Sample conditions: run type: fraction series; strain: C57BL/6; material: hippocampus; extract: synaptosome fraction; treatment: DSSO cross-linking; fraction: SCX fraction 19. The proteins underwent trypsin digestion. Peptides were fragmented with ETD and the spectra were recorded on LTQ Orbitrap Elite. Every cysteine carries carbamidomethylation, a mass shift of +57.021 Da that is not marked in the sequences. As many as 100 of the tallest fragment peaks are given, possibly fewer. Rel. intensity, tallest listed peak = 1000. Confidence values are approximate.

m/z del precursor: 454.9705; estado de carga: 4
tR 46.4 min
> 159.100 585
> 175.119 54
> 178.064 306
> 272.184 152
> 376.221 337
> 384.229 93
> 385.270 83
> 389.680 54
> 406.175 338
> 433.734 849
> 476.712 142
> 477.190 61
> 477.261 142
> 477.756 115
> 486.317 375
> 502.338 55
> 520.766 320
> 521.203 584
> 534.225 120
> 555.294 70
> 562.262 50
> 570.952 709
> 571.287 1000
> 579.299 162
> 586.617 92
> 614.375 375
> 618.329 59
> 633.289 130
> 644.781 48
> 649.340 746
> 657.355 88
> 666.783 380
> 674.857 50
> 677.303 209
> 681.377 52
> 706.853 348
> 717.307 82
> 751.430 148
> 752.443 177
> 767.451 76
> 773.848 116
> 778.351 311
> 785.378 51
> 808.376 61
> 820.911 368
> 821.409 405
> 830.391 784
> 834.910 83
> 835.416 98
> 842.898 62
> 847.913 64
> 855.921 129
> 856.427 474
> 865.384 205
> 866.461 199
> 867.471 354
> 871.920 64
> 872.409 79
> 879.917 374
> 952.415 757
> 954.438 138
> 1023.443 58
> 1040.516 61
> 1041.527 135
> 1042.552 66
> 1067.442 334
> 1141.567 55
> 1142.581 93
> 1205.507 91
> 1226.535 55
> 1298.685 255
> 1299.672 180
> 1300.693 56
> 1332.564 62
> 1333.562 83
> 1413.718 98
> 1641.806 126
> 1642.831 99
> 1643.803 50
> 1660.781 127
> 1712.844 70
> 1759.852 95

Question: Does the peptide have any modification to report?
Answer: Nope.

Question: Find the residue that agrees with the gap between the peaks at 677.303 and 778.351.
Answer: Subtraction gives 101.048, which matches the residue mass of threonine (T) (101.048).

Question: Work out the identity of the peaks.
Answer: z(10)²⁺ 571.287 | z(7)²⁺ 433.734 | c(14)²⁺ 830.391 | c(8) 952.415 | z(11)²⁺ 649.340 | z(1) 159.100 | c(4) 521.203 | z(14)²⁺ iso1 821.409 | c(11)²⁺ 666.783 | z(4) 486.317 | z(5) 614.375 | z(14)²⁺ 820.911 | z(7)+H 867.471 | z(12)²⁺ 706.853 | c(3) 406.175 | z(6)²⁺ 376.221 | c(9) 1067.442 | z(9)²⁺ 520.766 | c(6) 778.351 | c(1) 178.064 | z(11)+H 1298.685 | c(5) 677.303 | c(7) 865.384 | z(7) 866.461 | z(6)+H 752.443 | z(2) 272.184 | z(6) 751.430 | c(8)²⁺ 476.712 | z(9)+H 1041.527 | c(9)²⁺ 534.225 | c(13)²⁺ 773.848 | z(10)+H 1142.581 | c(11) iso1 1333.562 | z(3) 385.270 | c(12)²⁺ 717.307 | y(6) 767.451 | c(11) 1332.564 | z(9) 1040.516 | y(4) 502.338 | z(10) 1141.567 | y(1) 175.119 | c(6)²⁺ 389.680

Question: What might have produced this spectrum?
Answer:
  CEVDRTSSDHQTILR (firm)

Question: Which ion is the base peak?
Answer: For m/z 571.287, the assignment is z(10)²⁺: the last 10 residues (TSSDHQTILR), charge 2+.

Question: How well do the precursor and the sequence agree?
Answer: -0.3 ppm, based on a calculated m/z of 454.9706.

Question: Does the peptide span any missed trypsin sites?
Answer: 1, located after R5.

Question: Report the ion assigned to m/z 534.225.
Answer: The peak at m/z 534.225 comes from c(9)²⁺, that is, the first 9 residues (CEVDRTSSD), charge 2+.